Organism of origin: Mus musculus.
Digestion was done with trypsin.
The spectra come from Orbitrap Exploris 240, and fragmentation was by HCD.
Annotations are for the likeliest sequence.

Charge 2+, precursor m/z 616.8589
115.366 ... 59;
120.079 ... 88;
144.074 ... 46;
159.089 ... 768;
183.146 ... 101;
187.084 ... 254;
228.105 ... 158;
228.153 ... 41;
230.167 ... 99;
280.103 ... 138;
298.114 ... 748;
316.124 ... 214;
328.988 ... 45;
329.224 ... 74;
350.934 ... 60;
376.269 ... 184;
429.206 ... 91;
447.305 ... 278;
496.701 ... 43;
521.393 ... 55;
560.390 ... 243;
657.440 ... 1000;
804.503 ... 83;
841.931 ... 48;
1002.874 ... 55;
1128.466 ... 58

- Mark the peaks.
  376.269 [y1 +K(tmt)], 447.305 [y2 +A], 560.390 [y3 +L], 657.440 [y4 +P], 329.224 [y4++], 804.503 [y5 +F], 316.124 [b2 +(ac)-SW], 429.206 [b3 +L], 298.114 [b2-H2O], 120.079 [F immonium], 159.089 [W immonium], 230.167 [intact tag]

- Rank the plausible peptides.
  (ac)-SWLFPLAK(tmt)
Estimated confidence: 99%
Competing matches: nothing close

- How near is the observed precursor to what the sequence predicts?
  m/z calculated: 616.8657. Resulting error: -11.0 ppm.

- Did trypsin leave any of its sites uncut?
  It has none.

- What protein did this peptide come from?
  Vacuolar protein sorting-associated protein 37A (Vps37a, Q8CHS8), residues 2 to 9.

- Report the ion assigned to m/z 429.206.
  At m/z 429.206: b3, corresponding to the first 3 residues (SWL), charge 1+.